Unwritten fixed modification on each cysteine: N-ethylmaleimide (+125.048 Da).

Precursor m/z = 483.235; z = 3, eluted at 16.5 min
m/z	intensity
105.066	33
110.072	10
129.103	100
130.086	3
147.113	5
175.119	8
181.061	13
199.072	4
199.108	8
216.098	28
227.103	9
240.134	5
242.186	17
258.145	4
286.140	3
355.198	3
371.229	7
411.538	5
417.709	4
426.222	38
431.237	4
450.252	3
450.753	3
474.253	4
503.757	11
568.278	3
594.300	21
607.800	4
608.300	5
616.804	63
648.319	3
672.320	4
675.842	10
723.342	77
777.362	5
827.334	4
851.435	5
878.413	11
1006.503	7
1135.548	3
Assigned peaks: 147.113 [y1]; 648.319 [y6]; 777.362 [y7]; 878.413 [y8]; 1006.503 [y9]; 503.757 [y9^2]; 1135.548 [y10]; 568.278 [y10^2]; 616.804 [y11^2]; 411.538 [y11^3]; 216.098 [b2]; 129.103 [y1-H2O]; 130.086 [y1-NH3]; 258.145 [y2-H2O]; 607.800 [y11-H2O^2]; 672.320 [y12-NH3^2]; 199.072 [b2-NH3]; 355.198 [int(PEK)]; 608.300 [y11-H2O^2 M+1]
Shortlist:
  SQPEKTETEAAEK [high, 99%]
Molecular formula: C59H98N16O26
Calculated monoisotopic mass: 1446.6838 Da
Share of listed intensity explained: 49%
Measured neutral mass: 1446.683 Da
Order not shown by the fragments: S1-Q2, T8-E12
Likely interfering peptide: LKEYQQR, charge 2, m/z 482.76; its peaks: 175.119 [y1]; 242.186 [b2]; 371.229 [b3]; 431.237 [y3]; 594.300 [y4]; 723.342 [y5]; 851.435 [y6]

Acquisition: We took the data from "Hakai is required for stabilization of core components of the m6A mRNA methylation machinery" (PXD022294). The biological source of the sample is Drosophila melanogaster. Recorded for this sample: strain: S2R+; material: cells; genotype: control knockdown (lacZ dsRNA). The protease here was trypsin. Note that the data were acquired on Q Exactive Plus with HCD fragmentation.